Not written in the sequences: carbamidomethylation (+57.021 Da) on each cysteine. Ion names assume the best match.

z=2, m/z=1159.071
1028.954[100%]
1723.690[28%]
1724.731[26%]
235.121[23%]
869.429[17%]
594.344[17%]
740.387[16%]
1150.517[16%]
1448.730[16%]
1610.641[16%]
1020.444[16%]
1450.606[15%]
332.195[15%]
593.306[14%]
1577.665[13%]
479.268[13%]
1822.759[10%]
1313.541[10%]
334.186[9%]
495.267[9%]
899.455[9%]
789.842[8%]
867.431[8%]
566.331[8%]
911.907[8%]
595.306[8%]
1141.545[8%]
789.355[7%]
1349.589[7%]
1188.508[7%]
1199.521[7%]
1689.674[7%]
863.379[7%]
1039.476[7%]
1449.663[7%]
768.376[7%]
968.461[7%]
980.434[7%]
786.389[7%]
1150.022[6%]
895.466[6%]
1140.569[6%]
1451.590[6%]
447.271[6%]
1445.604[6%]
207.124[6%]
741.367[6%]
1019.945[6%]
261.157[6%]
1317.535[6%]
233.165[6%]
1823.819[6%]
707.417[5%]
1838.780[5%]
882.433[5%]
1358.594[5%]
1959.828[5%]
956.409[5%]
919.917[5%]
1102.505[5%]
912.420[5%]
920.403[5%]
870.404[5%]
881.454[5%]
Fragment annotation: 332.195 [y3], 479.268 [y4], 593.306 [y5], 740.387 [y6], 869.429 [y7], 968.461 [y8], 1199.521 [y10], 911.907 [y15^2], 980.434 [y16^2], 1028.954 [y17^2], 1102.505 [y18^2], 261.157 [b2], 495.267 [b4], 594.344 [b5], 707.417 [b6], 1349.589 [b11], 789.355 [b13^2], 919.917 [b15^2], 1020.444 [y17-NH3^2], 233.165 [a2], 1150.022 [p-H2O^2], 1150.517 [p-NH3^2], 334.186 [int PHV], 447.271 [int PHVL]
Candidate: LFPHVLCHNCAVEFNFGQK - 99%
PTMs: only the fixed ones | Molecular formula: C105H153N29O27S2 | Bonds covered: 13 of 18 | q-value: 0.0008 | Protein match: Heterogeneous nuclear ribonucleoprotein U (HNRNPU, Q00839) | Measured neutral mass: 2316.127 Da | Stretches of unproven order: C7-N9, C10-A11, G17-K19

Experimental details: Species: Homo sapiens. Experimental condition: strain: HK-2; material: cells. The digestion used trypsin. Instrument: Q Exactive, HCD.